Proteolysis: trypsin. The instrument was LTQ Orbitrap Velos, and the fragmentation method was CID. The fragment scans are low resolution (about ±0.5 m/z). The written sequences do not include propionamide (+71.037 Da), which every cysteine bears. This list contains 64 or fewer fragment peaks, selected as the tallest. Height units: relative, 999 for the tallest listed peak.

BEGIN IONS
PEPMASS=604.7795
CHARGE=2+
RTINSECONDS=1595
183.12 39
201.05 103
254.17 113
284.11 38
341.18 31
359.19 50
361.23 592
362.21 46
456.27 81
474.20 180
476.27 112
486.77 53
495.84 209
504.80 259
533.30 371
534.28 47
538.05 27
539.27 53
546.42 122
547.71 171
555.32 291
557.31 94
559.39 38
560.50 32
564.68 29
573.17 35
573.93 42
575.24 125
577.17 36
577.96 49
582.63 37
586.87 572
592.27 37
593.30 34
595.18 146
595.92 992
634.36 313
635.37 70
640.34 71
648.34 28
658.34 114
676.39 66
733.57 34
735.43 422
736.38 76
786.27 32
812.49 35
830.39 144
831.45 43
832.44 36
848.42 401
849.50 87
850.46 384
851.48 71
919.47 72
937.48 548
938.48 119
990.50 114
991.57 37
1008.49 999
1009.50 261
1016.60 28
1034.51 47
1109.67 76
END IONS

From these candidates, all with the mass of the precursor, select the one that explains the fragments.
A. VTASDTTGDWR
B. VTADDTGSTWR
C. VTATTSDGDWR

A
Matching b and y ions: 19 for A, 9 for B and 16 for C.

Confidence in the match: 99%
Marked peaks: {"y9": 1008.49, "prec-H2O 2+": 595.92, "y2": 361.23, "y8": 937.48, "y6": 735.43, "b9": 848.42, "y7": 850.46, "y4": 533.30, "y5": 634.36, "y10 2+": 555.32, "y9 13C": 1009.50, "y9 2+": 504.80, "y9-H2O 2+": 495.84, "b5": 474.20, "b9-H2O": 830.39, "b6": 575.24, "y10-H2O 2+": 546.42, "y8 13C": 938.48, "y9-H2O": 990.50, "b7-H2O": 658.34, "b3-H2O": 254.17, "y3": 476.27, "b2": 201.05, "b6-H2O": 557.31, "b9 13C": 849.50, "b5-H2O": 456.27, "y6 13C": 736.38, "y10": 1109.67, "y8-H2O": 919.47, "y7 13C": 851.48, "y5 13C": 635.37, "b7": 676.39, "y4 13C": 534.28, "b10": 1034.51, "y2 13C": 362.21, "b9-H2O 13C": 831.45, "b2-H2O": 183.12, "y9-H2O 13C": 991.57, "b4-H2O": 341.18, "b10-H2O": 1016.60, "a7": 648.34}